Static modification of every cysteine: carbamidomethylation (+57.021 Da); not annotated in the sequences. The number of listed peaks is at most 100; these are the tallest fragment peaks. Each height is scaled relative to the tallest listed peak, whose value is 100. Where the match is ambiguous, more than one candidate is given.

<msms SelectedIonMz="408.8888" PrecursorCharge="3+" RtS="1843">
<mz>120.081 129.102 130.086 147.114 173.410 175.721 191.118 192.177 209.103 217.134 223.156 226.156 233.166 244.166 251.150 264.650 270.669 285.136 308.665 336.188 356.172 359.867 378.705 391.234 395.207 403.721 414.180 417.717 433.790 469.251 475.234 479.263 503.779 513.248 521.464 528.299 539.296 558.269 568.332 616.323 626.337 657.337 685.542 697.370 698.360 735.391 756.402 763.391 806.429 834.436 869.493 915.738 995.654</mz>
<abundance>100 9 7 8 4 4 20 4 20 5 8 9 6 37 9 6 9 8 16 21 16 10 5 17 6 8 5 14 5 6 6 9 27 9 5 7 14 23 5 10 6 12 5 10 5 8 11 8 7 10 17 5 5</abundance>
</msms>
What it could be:
  FAHLVEHFPK | near certain
Mods: none
Explained intensity: 76%
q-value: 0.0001
Protein match: Hydroxypyruvate reductase (FEAC_28300, A0A0D8FQ46)
Location: 9-18
Neutral mass: 1223.645 Da
Order not shown by the fragments: none
Matched peaks:
immonium F 120.08
y1-H2O 129.10
y1-NH3 130.09
y1 147.11
a2 191.12
int(AH) 209.10
int(HL-CO) 223.16
y2-H2O 226.16
y2 244.17
int(HL) 251.15
y4^2 264.65
int(HF) 285.14
y8^3 336.19
b3 356.17
y9^3 359.87
y6^2 378.71
y3 391.23
int(EHF) 414.18
b7^2 417.72
b4 469.25
int(HLVE) 479.26
y8^2 503.78
int(VEHF) 513.25
y4 528.30
y9^2 539.30
b5 568.33
y5 657.34
b6 697.37
y6 756.40
a7 806.43
b7 834.44
y7 869.49

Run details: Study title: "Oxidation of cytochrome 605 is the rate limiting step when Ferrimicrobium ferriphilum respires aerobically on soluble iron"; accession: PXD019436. The origin of the sample is Ferrimicrobium acidiphilum DSM 19497. Experimental condition: strain: DSM 19497; material: cells. The enzyme used for digestion was trypsin. Instrument: Orbitrap Fusion (fragmentation by HCD).